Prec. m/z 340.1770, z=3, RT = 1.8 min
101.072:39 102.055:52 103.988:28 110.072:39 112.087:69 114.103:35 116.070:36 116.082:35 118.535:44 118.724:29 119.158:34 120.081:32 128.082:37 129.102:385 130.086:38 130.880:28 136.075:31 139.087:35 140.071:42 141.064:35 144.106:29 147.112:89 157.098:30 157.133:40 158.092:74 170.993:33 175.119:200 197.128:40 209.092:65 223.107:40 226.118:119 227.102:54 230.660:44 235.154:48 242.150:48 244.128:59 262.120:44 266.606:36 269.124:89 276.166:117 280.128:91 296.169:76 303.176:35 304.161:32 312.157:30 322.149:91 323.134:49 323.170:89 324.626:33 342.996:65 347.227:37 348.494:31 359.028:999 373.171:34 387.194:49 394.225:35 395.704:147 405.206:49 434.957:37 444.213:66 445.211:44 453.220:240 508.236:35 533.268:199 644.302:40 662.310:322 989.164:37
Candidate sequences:
  IDKEQETR, probability 99%
Molecular formula: C41H71N13O17; Calculated monoisotopic mass: 1017.5091 Da; Mass error: +0.1 ppm; Explained intensity: 31%; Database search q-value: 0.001
Peak annotations: 101.072 [immonium Q] | 102.055 [immonium E] | 112.087 [immonium R-NH3] | 158.092 [y_1-NH3] | 175.119 [y_1] | 276.166 [y_2] | 373.171 [DKE internal] | 387.194 [y_3-H2O] | 395.704 [y_6^2] | 405.206 [y_3] | 444.213 [y_7-H2O^2] | 453.220 [y_7^2] | 533.268 [y_4] | 644.302 [y_5-H2O] | 662.310 [y_5]

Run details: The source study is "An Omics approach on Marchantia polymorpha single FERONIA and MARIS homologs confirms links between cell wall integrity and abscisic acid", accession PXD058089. The sample comes from Marchantia polymorpha. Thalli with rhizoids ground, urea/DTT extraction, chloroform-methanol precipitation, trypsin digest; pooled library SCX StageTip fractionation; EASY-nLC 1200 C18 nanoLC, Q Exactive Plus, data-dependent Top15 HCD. Conditions of this sample: run type: fraction series; material: thallus with rhizoids; pooled conditions: Tak-1, Tak-2, Mpfer-1, Mpmri-1; extract: strong cation exchange fractionation; fraction: SCX fraction 7. The proteins had been digested by trypsin. How were the spectra acquired? On Q Exactive Plus, using HCD.